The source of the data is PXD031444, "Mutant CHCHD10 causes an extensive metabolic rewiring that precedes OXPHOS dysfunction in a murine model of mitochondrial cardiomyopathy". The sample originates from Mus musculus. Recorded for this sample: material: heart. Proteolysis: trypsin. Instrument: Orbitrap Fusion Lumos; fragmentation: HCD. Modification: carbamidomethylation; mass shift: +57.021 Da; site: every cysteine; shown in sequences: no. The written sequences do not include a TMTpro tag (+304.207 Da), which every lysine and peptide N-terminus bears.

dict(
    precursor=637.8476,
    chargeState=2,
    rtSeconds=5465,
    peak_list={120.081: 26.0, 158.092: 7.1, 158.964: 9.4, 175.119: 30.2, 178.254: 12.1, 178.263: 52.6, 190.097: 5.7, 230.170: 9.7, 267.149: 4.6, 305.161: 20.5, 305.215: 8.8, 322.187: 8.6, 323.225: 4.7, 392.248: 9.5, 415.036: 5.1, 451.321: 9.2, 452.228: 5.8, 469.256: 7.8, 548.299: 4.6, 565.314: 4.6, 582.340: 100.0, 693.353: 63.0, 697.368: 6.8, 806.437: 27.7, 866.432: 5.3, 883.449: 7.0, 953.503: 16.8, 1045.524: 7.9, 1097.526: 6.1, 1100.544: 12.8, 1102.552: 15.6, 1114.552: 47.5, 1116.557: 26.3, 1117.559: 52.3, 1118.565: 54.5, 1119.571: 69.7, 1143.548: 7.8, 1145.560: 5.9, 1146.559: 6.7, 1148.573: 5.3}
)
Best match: SWDIFFR
Confidence: 0.99
Not ruled out: -
PTMs: only the fixed ones; Chemical formula: C56[13C]7H88N12[15N]2O14; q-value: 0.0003; Neutral mass: 1273.681 Da
Peak assignments:
  582.340 y4
  693.353 b3
  175.119 y1
  806.437 b4
  120.081 imm F
  305.161 y2-NH3
  953.503 b5
  392.248 b1
  305.215 whole tag
  322.187 y2
  469.256 y3
  158.092 y1-NH3
  883.449 y6
  697.368 y5
  452.228 y3-NH3
  565.314 y4-NH3